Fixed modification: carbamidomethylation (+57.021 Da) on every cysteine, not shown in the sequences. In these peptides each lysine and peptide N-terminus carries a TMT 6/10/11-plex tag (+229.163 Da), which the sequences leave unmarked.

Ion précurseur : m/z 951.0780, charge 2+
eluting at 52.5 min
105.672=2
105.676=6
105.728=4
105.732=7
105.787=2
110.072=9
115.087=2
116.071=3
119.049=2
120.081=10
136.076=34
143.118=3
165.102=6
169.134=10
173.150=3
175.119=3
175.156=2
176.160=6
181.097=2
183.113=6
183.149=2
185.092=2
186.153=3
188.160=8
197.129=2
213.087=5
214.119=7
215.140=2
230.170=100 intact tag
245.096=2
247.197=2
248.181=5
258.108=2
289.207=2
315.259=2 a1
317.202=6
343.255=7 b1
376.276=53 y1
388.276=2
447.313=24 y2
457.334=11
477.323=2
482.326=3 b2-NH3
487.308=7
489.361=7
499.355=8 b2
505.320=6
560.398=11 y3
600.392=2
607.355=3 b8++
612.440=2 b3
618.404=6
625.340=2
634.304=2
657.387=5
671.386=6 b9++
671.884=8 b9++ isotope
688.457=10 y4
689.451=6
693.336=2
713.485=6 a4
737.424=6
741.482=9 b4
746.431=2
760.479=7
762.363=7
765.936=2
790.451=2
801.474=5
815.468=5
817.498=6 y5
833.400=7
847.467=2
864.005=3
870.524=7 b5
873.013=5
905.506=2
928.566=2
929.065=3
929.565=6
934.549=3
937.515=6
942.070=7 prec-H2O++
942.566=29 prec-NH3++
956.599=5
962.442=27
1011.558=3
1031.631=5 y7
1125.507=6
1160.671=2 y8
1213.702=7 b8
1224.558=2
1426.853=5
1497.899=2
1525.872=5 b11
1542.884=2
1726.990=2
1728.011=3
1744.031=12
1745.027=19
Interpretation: IRLEETLEQLAK
Match probability: 0.99
Modified residues: only the fixed ones
Chemical formula: C79[13C]8H151N19[15N]2O25
Calculated mass: 1900.1399 Da
Precursor error: +0.8 ppm
Explained intensity: 44%
Bond coverage: 10 of 11
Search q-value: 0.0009
Organism: Mus musculus
Measured neutral mass: 1900.141 Da
Order taken from the database: T6-L7

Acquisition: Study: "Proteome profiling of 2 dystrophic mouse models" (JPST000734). Sample species: Mus musculus. Muscle cryosections lysed in SDS, filter-aided digestion with trypsin, TMT10plex labelling, IPG-IEF pH 3.7-4.9 peptide fractionation; nanoLC C18 with DMSO/formic acid gradient, Q Exactive data-dependent top-5 HCD. Sample conditions: strain: C57BL/6 background; material: tibialis anterior muscle; health: mixed: healthy and Duchenne muscular dystrophy models; multiplexed genotypes: wild type, mdx, mdx52 (3 mice each); fraction: IEF fraction 68. The enzyme used for digestion was trypsin. Instrument: Q Exactive; fragmentation: HCD.